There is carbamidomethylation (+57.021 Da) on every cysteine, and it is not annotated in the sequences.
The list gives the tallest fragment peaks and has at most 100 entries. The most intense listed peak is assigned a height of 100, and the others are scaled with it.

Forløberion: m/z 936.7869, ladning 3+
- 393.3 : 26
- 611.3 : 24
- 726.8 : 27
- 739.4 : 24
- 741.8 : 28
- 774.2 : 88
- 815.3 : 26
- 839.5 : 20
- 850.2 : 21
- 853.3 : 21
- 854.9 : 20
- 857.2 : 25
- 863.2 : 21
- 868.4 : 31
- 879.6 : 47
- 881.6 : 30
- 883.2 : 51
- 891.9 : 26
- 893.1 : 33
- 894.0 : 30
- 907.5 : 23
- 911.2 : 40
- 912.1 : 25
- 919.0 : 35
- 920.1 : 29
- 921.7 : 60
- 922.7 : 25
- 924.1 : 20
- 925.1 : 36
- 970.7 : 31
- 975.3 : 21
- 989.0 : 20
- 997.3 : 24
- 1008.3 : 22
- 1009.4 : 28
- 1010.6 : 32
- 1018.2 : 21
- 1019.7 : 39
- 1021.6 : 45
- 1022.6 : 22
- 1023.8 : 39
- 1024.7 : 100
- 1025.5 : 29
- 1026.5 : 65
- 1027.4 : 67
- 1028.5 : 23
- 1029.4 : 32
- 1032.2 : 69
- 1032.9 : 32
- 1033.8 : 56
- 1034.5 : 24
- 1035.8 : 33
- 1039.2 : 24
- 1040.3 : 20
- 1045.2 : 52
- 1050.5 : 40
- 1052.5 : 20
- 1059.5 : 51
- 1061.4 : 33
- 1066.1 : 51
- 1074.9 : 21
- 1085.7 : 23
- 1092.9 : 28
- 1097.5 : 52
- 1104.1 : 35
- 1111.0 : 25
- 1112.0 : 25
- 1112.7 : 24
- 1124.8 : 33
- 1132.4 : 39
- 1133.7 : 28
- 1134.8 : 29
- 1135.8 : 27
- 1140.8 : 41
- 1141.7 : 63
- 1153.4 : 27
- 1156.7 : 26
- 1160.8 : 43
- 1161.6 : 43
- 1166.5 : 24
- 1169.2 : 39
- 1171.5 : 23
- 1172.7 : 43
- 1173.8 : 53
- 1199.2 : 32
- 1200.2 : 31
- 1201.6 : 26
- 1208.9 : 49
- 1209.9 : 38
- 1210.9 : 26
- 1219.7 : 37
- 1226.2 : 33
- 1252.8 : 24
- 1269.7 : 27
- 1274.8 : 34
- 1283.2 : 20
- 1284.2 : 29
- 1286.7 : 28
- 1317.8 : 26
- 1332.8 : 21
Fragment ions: 393.3 is y3 | 611.3 is y5 | 739.4 is y6 | 868.4 is y7 | 1026.5 is y9 | 1097.5 is y10 | 1027.4 is b10 | 1269.7 is b12 | 1035.8 is b20 2+ | 1208.9 is b23 2+ | 1317.8 is b25 2+ | 891.9 is b17 2+ or y16 2+ | 1009.4 is y9-NH3 or b10-H2O | 1028.5 is b10 13C
Candidates:
1. EIEVDSAPSVLEILDTAGTEQFASMR [almost certain, 99%]
Modified residues: none | Monoisotopic mass: 2807.3535 Da | Error: -5.2 ppm

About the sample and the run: Sample from Magallana gigas. Sample details: material: gill mitochondria; extract: phosphoprotein-enriched mitochondrial proteins. Proteins were proteolysed with trypsin. Expect fragment mass errors of up to 0.5 m/z.